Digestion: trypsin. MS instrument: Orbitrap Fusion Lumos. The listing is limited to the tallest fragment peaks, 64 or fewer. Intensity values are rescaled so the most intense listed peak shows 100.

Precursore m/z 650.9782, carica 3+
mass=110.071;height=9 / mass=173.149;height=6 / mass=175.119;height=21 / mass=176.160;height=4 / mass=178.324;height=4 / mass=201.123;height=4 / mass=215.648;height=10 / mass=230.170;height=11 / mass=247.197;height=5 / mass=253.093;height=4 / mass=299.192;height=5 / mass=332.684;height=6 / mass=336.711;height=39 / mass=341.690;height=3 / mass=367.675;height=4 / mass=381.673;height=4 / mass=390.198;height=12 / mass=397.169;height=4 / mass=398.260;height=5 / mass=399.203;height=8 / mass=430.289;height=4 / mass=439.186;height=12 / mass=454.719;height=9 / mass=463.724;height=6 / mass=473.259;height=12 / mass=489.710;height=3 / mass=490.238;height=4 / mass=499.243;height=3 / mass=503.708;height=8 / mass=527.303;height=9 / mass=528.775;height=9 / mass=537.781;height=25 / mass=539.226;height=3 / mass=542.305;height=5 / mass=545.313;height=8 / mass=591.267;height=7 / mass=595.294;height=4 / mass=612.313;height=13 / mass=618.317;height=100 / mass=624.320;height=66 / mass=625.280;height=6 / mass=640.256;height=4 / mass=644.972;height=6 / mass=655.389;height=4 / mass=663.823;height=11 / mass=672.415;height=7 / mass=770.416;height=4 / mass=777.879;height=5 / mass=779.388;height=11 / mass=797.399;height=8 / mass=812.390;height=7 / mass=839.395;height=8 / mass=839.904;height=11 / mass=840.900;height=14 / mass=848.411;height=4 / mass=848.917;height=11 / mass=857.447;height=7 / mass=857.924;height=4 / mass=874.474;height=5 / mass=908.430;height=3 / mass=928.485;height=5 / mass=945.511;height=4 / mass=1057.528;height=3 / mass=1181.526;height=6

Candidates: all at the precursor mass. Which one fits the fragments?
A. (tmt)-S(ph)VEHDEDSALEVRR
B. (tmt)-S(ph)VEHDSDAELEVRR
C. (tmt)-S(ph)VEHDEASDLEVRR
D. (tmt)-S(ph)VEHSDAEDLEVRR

Answer C: (tmt)-S(ph)VEHDEASDLEVRR. Tally of matched b and y ions: 17 for A, 14 for B, 19 for C and 12 for D.

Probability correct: 99%
Assignments:
imm(H) 110.071
y1 175.119
y3++ 215.648
whole tag 230.170
internal HD 253.093
b4-H3PO4++ 332.684
y5++ 336.711
b4++ 381.673
b5-H3PO4++ 390.198
b1 397.169
b2-H3PO4 398.260
y3 430.289
b5++ 439.186
b6-H3PO4++ 454.719
y8++ 473.259
b7-H3PO4++ 490.238
b6++ 503.708
b3-H3PO4 527.303
y9-H2O++ 528.775
y9++ 537.781
b7++ 539.226
y4-NH3 542.305
b9-H3PO4++ 591.267
y10++ 595.294
p-H3PO4+++ 618.317
b3 625.280
b9++ 640.256
p-H2O+++ 644.972
y5-NH3 655.389
y11++ 663.823
y5 672.415
y6-NH3 770.416
y13++ 777.879
b5-H3PO4 779.388
y7-NH3 857.447
y7 874.474
b6-H3PO4 908.430
y8-NH3 928.485
y8 945.511
y9-NH3 1057.528
b9-H3PO4 1181.526